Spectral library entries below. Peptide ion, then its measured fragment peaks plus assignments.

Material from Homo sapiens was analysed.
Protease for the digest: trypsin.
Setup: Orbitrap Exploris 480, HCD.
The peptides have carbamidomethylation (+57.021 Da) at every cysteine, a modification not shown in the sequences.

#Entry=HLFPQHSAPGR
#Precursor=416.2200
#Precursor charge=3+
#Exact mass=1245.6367
   peak_mz  Rel. Int. annotation
   110.071        100      Imm-H
   133.043          7
   136.076          5
   159.076          5 internal-SA
   175.119         20        y_1
   223.156         16        a_2
   226.119          7 internal-PQ
   246.127         11
   251.151         22        b_2
   272.171         10
   284.664          8
   286.106          5
   312.168          8      b_5++
   312.665          9      y_6++
   329.193         14        y_3
   330.184         10
   380.206          7    b_3-H2O
   380.703          5      b_6++
   398.219         16        b_3
   399.216          9
   400.233         16        y_4
   410.212         15 prec-H2O+++
   411.536          6
   419.245          5
   425.219         25      y_8++
   442.727          6
   481.713          9
   486.743          5
   487.261         42        y_5
   495.272          5        b_4
   498.754         12      y_9++
   536.285         11
   538.259          5
   550.290          7
   595.338          5        a_5
   595.782          6
   623.330         19        b_5
   624.322         24        y_6
   752.394         10
   849.429          6        y_8
Chance of being right: 99%

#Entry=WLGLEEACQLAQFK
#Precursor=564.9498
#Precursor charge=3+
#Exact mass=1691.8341
   peak_mz  Rel. Int. annotation
   120.081          7      Imm-F
   129.103          9    y_1-H2O
   133.043         31 Imm-C(cam)
   136.076          8
   157.097         27
   159.092         28      Imm-W
   175.120         10
   183.149         13
   185.092         28
   185.165          8
   187.087          8
   200.140          7
   211.144         10
   227.678         10
   272.177         15        a_2
   289.095          8
   294.182         20        y_2
   298.177         27
   300.168          7        b_2
   405.212          8    y_3-NH3
   422.242          8        y_3
   459.270         11
   493.275         31        y_4
   524.797         14
   525.306          8
   535.291         10
   535.625         13
   582.306         25
   587.329         12
   599.321          9        b_5
   606.359         22        y_5
   647.830        100
   697.362         92
   717.393         15    y_6-NH3
   728.358         11        b_6
   734.419         17        y_6
   753.908         78
   799.406          7        b_7
   802.932          8
   894.452         10        y_7
Chance of being right: 99%